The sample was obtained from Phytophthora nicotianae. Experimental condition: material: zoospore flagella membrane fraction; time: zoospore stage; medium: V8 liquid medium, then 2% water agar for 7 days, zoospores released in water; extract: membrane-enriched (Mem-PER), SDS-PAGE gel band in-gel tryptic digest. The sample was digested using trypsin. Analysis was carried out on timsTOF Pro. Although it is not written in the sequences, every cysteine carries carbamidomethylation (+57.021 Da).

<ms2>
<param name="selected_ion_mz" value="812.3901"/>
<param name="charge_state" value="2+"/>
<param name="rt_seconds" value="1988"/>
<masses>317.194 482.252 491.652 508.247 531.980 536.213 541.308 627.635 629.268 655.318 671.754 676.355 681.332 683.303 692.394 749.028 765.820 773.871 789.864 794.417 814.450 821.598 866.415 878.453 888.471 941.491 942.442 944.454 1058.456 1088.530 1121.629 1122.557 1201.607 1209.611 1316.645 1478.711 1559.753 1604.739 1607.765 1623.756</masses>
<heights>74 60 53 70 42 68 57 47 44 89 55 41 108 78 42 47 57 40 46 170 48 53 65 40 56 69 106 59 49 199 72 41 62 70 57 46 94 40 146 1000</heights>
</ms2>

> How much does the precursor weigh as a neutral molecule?
Take the m/z, subtract 1.00728, multiply what remains by 2, and you get 1622.766 Da.

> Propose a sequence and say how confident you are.
1. GSYDLFM[+15.9949]LNSYAAR | 0.90

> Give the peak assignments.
{"y3": 317.194, "y6": 681.332, "b6": 683.303, "y7": 794.417, "y9": 1088.530, "y10": 1201.607, "y11": 1316.645, "precursor": 1623.756}

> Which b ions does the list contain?
b6.

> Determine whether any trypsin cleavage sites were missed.
Count: 0.

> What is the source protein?
Beta-galactosidase (L914_09199, W2NB21), residues 317 to 330 (other genes whose proteins hold it: 5).